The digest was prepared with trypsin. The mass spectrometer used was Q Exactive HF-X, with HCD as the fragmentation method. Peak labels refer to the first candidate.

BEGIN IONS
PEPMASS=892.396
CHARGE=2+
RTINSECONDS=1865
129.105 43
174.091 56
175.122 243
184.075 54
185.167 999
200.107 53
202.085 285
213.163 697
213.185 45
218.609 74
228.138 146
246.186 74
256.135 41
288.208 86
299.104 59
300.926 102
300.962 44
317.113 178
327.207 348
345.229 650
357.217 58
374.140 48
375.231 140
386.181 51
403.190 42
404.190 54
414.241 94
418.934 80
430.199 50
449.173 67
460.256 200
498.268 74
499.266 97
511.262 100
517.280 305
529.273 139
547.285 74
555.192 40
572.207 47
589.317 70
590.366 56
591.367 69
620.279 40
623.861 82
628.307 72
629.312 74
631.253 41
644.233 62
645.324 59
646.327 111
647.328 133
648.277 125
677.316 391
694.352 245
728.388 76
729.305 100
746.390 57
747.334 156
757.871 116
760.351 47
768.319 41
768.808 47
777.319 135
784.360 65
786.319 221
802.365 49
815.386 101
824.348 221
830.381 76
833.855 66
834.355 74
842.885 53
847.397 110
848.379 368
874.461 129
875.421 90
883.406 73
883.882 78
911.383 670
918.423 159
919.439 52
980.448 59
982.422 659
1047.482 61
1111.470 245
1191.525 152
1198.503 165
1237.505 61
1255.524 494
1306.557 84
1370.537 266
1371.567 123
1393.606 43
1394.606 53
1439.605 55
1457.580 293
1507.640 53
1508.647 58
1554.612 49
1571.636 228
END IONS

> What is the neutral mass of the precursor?
In daltons, 1782.777, from (m/z − 1.00728) × 2.

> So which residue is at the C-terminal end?
R (arginine).

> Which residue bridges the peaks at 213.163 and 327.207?
Delta = 114.044; match: asparagine (N) (residue mass 114.043).

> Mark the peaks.
174.091,internal-NS-CO
175.122,y1
184.075,internal-NS-H2O
185.167,a2
202.085,internal-NS
213.163,b2
228.138,internal-IN
288.208,y2
299.104,internal-NSD-H2O
317.113,internal-NSD
327.207,b3
345.229,y3
414.241,b4
430.199,internal-INSD
460.256,y4
511.262,b5-H2O
517.280,y5
529.273,b5
677.316,y6
729.305,y14^2+
760.351,y7-CH4SO
777.319,y15-H2O^2+
784.360,b8-H2O
786.319,y15^2+
802.365,b8
824.348,y7
833.855,y16-H2O^2+
834.355,y16-NH3^2+
883.882,prec-NH3^2+
911.383,y8
918.423,y9-CH4SO
982.422,y9
1111.470,y10
1191.525,y12-CH4SO
1198.503,y11
1237.505,y12-H2O
1255.524,y12
1306.557,y13-CH4SO
1370.537,y13
1457.580,y14
1554.612,y15-NH3
1571.636,y15

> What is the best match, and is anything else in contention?
  VINSDGSEASM(ox)C(cam)GN(deam)GLR	almost certain, 99%

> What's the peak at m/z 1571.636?
m/z 1571.636 is identified as y15, representing the last 15 residues (NSDGSEASMCGNGLR), charge 1+.

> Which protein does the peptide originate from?
Diaminopimelate epimerase (dapF, A0A2R8A198, Carnobacterium divergens), residues 70 to 86 (not unique: other genes encoding it, 1).

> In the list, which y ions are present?
y1, y2, y3, y4, y5, y6, y7, y8, y9, y10, y11, y12, y13, y14 and y15.

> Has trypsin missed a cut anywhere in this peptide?
None.